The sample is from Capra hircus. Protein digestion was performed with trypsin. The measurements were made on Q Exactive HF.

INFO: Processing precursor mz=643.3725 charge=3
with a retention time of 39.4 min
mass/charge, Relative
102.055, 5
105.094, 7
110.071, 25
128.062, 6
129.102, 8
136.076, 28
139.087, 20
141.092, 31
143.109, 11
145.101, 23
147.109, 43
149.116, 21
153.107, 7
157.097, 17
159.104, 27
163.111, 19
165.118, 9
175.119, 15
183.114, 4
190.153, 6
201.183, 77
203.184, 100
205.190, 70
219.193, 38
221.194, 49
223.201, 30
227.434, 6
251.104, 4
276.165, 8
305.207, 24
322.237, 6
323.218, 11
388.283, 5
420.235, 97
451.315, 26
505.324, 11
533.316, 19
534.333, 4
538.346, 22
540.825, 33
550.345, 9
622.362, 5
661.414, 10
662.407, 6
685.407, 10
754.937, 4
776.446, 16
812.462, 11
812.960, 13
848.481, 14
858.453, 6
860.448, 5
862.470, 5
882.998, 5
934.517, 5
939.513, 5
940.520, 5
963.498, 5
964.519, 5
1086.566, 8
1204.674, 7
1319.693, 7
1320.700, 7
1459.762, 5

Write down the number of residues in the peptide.
Its length is 8 residues.

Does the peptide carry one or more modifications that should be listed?
Yes, it has an iTRAQ 8-plex tag on the N-terminus, an iTRAQ 8-plex tag on K3 and an iTRAQ 8-plex tag on K8.

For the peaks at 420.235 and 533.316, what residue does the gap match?
Measured gap 113.081 versus residue mass 113.084: a match to leucine or isoleucine (L/I).

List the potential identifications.
(itraq8)-DLK(itraq8)DYFSK(itraq8) [90%]

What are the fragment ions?
mz,ion
420.24,b1
540.83,b4²⁺
136.08,Imm-Y
451.32,y1
305.21,whole tag
538.35,y2
533.32,b2
848.48,y4
505.32,a2
685.41,y3
661.41,internal-LK(itraq8)D
858.45,internal-K(itraq8)DYF
622.36,b5²⁺
963.50,y5
1459.76,b7-H2O
754.94,y7²⁺

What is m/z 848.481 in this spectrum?
The m/z 848.481 peak is y4, meaning the last 4 residues (YFSK), charge 1+.

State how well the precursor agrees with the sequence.
Theory gives m/z 643.3800; the error is then -11.7 ppm.

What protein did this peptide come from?
Heterogeneous nuclear ribonucleoprotein D0 (A0A8C2PE62), residues 174 to 181; the same sequence is also encoded elsewhere (other genes: 3).

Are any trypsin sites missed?
Cleavage did not occur after K3; the total is 1.